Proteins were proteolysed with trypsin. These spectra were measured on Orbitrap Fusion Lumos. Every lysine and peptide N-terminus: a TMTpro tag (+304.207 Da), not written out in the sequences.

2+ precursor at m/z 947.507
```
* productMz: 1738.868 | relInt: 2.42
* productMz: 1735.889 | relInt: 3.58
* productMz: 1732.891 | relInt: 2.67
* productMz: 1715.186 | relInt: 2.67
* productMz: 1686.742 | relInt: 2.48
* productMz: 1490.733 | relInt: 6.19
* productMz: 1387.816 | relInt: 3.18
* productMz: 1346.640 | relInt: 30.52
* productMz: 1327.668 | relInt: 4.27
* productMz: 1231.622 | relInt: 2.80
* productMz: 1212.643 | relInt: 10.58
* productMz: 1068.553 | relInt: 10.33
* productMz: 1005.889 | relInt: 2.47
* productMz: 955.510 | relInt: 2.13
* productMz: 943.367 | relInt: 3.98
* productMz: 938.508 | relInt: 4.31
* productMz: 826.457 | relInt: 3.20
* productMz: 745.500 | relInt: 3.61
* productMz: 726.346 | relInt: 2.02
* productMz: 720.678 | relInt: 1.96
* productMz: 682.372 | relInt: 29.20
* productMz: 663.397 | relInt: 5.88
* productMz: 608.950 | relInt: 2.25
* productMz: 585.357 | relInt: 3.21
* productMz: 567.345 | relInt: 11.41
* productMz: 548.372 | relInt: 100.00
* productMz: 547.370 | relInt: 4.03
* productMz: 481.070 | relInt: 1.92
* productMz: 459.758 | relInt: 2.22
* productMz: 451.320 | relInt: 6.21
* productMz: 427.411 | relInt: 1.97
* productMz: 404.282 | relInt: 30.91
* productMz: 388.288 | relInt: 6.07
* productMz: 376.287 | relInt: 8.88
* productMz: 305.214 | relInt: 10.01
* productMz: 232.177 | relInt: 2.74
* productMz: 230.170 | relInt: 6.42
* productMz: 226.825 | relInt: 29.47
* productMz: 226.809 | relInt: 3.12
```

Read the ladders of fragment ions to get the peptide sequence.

For the precursor at m/z 947.507 in charge state 2+, the neutral mass is 1892.999 Da.

y fragments, read from the C-terminus, starting with one water and one proton (19.018):
y1 451.320: +432.302 = K(+304.21)
y2 548.372: +97.052 = P
y3 663.397: +115.025 = D
y4 826.457: +163.060 = Y
y5 955.510: +129.053 = E
y 1212.643: +257.133 = a gap that may be A + W, or R + T (this step gives no order)
y 1327.668: +115.025 = a mass that would fit D
y 1490.733: +163.065 = Y
Gap between the last y ion and the whole peptide (MH+): 403.27 = V with the terminal +304.21

From the N-terminus, the b series, with one proton (1.007) as its origin:
b1 404.282: +403.275 = V with the terminal +304.21
b2 567.345: +163.063 = Y
b3 682.372: +115.027 = a mass that would fit D
b 1068.553: +386.181 = an unresolved gap
b 1231.622: +163.069 = Y
b 1346.640: +115.018 = D
Beyond the last b ion, up to the whole peptide (MH+, less water): 529.36 = a gap that may be K(+304.21) + P (this step gives no order)

The steps fix VY[115.027][257.133]EYDPK, where a mass stands for residues that they leave open.

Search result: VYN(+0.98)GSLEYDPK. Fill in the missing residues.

Gap 115.027 -> N(+0.98) (115.027)
Gap 257.133 -> GSL (257.138)
Whole peptide: calculated 1893.002 Da, measured 1892.999.

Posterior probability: 99%
Annotation:
- whole tag, 305.214
- a1, 376.287
- b1, 404.282
- y1, 451.320
- y2, 548.372
- b2, 567.345
- y3, 663.397
- b3, 682.372
- y4, 826.457
- prec-H2O^2+, 938.508
- y5, 955.510
- b7, 1068.553
- y8, 1212.643
- b8, 1231.622
- y9, 1327.668
- b9, 1346.640
- y10, 1490.733